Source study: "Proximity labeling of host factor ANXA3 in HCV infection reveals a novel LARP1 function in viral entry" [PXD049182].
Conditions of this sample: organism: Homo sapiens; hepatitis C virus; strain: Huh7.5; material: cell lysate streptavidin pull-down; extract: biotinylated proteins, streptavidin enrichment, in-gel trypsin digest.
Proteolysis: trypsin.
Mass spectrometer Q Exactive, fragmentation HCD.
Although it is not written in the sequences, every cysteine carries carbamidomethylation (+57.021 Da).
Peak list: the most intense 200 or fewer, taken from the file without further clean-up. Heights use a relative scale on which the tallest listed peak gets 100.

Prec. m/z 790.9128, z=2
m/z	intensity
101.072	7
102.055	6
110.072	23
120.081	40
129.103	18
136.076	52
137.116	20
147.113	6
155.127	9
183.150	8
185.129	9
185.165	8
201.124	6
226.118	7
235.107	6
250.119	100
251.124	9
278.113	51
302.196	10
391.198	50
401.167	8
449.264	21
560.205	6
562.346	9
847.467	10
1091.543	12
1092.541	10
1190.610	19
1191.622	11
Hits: {"NYIVEDGDIIFFK(+8)": "99%"}
Mods: a heavy SILAC label on K13; Share of listed intensity explained: 81%; Cleavages seen: 8 of 12; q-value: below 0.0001; Precursor neutral mass: 1579.811 Da; Residues whose order the peaks leave open: N1-Y2, E5-D6, G7-I9
Interpreted peaks: 102.055 = Imm-E, 120.081 = Imm-F, 136.076 = Imm-Y, 137.116 = y1-H2O, 155.127 = y1, 250.119 = a2, 251.124 = a2 isotope, 278.113 = b2, 302.196 = y2, 391.198 = b3, 401.167 = int VEDG, 449.264 = y3, 562.346 = y4, 847.467 = y7, 1091.543 = y9, 1092.541 = y9 isotope, 1190.610 = y10, 1191.622 = y10 isotope